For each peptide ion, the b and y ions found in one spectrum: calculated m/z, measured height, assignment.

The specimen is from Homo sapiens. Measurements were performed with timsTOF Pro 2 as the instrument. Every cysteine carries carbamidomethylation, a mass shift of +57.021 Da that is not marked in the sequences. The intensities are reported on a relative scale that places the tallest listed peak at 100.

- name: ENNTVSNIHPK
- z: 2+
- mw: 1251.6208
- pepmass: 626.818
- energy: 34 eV
#mz;norm. int.;annotation
244.166;45;y2
459.183;40;b4
558.252;39;b5
608.352;100;y5
695.383;71;y6
794.452;59;y7
872.411;25;b8
895.500;34;y8
$$$$

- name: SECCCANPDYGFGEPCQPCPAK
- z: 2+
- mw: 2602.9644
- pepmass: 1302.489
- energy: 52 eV
#mz;norm. int.;annotation
697.174;100;b5
700.345;59;y6
957.428;94;y8
1257.397;40;b10
1290.561;9;y11
$$$$

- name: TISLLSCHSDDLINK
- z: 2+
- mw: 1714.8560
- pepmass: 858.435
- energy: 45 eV
#mz;norm. int.;annotation
302.171;76;b3
374.240;52;y3
415.255;94;b4
804.410;36;y7
912.461;51;b8
941.469;49;y8
999.493;50;b9
1101.499;100;y9
1188.531;43;y10
1229.547;43;b11
1342.631;19;b12
$$$$

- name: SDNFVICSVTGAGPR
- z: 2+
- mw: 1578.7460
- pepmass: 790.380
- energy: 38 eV
#mz;norm. int.;annotation
317.109;22;b3
400.230;25;y4
457.252;20;y5
464.178;100;b4
558.299;20;y6
563.246;34;b5
657.368;19;y7
676.330;48;b6
744.400;60;y8
904.431;26;y9
923.393;27;b8
1017.515;17;y10
1116.583;20;y11
1123.509;13;b10
1263.651;23;y12
$$$$

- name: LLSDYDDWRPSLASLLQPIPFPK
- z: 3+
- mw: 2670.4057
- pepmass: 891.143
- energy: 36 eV
#mz;norm. int.;annotation
413.745;60;y7^2
429.234;46;b4
470.287;100;y8^2
488.287;40;y4
526.829;64;y9^2
601.371;33;y5
698.424;49;y6
707.325;82;b6
810.389;54;b14^2
822.352;43;b7
826.482;48;y7
832.498;43;y15^2
866.931;40;b15^2
923.473;4;b16^2
925.538;32;y16^2
939.566;37;y8
983.051;39;y17^2
987.502;69;b17^2
1040.565;69;y18^2
1052.650;32;y9
1092.570;60;b19^2
1122.097;75;y19^2
1164.532;11;b9
1210.719;18;y11
1223.126;14;y21^2
1279.668;43;y22^2
1532.738;11;b13
$$$$

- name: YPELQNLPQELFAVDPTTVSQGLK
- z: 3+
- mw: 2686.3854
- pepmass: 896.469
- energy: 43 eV
#mz;norm. int.;annotation
390.166;50;b3
465.766;100;y9^2
503.250;46;b4
532.309;57;y5
631.309;43;b5
631.377;69;y6
732.425;52;y7
745.352;35;b6
833.473;55;y8
858.436;95;b7
930.525;72;y9
955.488;11;b8
1045.552;52;y10
1083.547;18;b9
1144.621;52;y11
1212.589;29;b10
1215.658;36;y12
1325.674;40;b11
1362.726;27;y13
1472.742;24;b12
$$$$

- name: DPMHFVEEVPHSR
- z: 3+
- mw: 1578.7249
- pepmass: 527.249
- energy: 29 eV
#mz;norm. int.;annotation
399.210;63;y3
481.186;44;b4
496.263;100;y4
550.280;71;y9^2
595.331;38;y5
618.810;54;y10^2
628.255;60;b5
684.330;52;y11^2
727.323;80;b6
853.416;88;y7
856.366;43;b7
952.485;46;y8
985.408;33;b8
$$$$

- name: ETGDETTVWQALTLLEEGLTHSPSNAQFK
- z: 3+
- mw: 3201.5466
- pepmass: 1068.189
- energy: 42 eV
#mz;norm. int.;annotation
231.098;65;b2
403.146;49;b4
532.189;33;b5
633.236;29;b6
708.349;84;y13^2
734.284;33;b7
791.405;32;y7
833.352;76;b8
878.437;55;y8
885.955;54;y16^2
936.479;79;y17^2
993.021;53;y18^2
1015.496;46;y9
1019.432;31;b9
1028.539;26;y19^2
1092.568;66;y20^2
1116.543;57;y10
1147.490;100;b10
1185.608;66;y21^2
1218.527;36;b11
1235.142;71;y22^2
1285.666;56;y23^2
1286.649;42;y12
1336.190;23;y24^2
1400.711;64;y25^2
$$$$

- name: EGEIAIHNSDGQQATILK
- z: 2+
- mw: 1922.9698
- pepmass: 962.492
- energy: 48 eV
#mz;norm. int.;annotation
316.114;64;b3
373.281;100;y3
429.198;64;b4
750.378;63;b7
858.504;38;y8
1060.563;26;y10
1174.606;81;y11
$$$$

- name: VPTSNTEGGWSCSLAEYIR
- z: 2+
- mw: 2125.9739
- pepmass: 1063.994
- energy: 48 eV
#mz;norm. int.;annotation
298.176;84;b3
385.208;49;b4
451.266;100;y3
499.251;76;b5
580.309;49;y4
600.299;39;b6
651.346;51;y5
729.341;72;b7
764.430;64;y6
786.363;72;b8
843.384;61;b9
851.462;39;y7
1011.493;51;y8
1029.464;79;b10
1098.525;68;y9
1284.604;43;y10
1398.647;12;y12
$$$$

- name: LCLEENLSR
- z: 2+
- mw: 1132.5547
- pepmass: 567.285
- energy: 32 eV
#mz;norm. int.;annotation
274.122;57;b2
645.291;66;b5
747.363;83;y6
860.447;100;y7
872.418;64;b7
1020.478;19;y8
$$$$

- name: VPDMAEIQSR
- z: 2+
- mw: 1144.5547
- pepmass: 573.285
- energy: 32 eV
#mz;norm. int.;annotation
390.210;31;y3
443.196;22;b4
503.294;29;y4
632.336;66;y5
643.276;29;b6
703.373;40;y6
834.414;100;y7
949.441;40;y8
1046.494;21;y9
$$$$

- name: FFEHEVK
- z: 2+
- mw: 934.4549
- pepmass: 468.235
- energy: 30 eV
#mz;norm. int.;annotation
246.181;55;y2
295.144;55;b2
375.224;37;y3
512.283;100;y4
561.246;16;b4
641.325;51;y5
690.288;77;b5
788.394;54;y6
789.357;20;b6
$$$$